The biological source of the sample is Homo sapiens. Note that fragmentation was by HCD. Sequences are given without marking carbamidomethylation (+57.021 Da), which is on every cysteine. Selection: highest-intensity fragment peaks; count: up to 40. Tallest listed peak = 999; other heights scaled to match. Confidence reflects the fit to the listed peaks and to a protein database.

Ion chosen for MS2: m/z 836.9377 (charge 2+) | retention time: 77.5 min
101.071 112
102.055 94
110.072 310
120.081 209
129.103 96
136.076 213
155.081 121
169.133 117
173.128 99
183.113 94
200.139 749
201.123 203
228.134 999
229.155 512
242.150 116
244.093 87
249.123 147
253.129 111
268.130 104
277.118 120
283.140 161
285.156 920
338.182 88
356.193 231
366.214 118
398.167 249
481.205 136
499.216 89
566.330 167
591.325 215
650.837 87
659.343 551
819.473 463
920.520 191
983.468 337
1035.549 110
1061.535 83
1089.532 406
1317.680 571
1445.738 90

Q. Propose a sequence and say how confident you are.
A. NIGAPGQDTPGVSLHPL, probability 0.99

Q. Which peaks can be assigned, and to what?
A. 229.155 (y2); 366.214 (y3); 566.330 (y5); 819.473 (y8); 920.520 (y9); 1035.549 (y10); 1317.680 (y13); 659.343 (y13 2+); 1445.738 (y15); 228.134 (b2); 285.156 (b3); 356.193 (b4); 268.130 (b3-NH3); 338.182 (b4-H2O); 1089.532 (b12-H2O); 200.139 (a2); 155.081 (internal-PG); 173.128 (internal-SL-CO); 183.113 (internal-SL-H2O); 201.123 (internal-SL); 242.150 (internal-IGA); 244.093 (internal-QD); 283.140 (internal-PGQ); 398.167 (internal-PGQD); 499.216 (internal-PGQDT); 591.325 (internal-PGVSLH); 101.071 (Q immonium); 110.072 (H immonium)

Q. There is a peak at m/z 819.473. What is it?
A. At m/z 819.473 the ion is y8, which denotes the last 8 residues (PGVSLHPL), charge 1+.

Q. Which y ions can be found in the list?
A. y2, y3, y5, y8, y9, y10, y13 and y15.

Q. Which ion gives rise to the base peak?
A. The ion b2 gives the peak at m/z 228.134; it corresponds to the first 2 residues (NI), charge 1+.

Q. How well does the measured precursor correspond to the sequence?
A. We calculate m/z 836.9363, so the error is +1.7 ppm.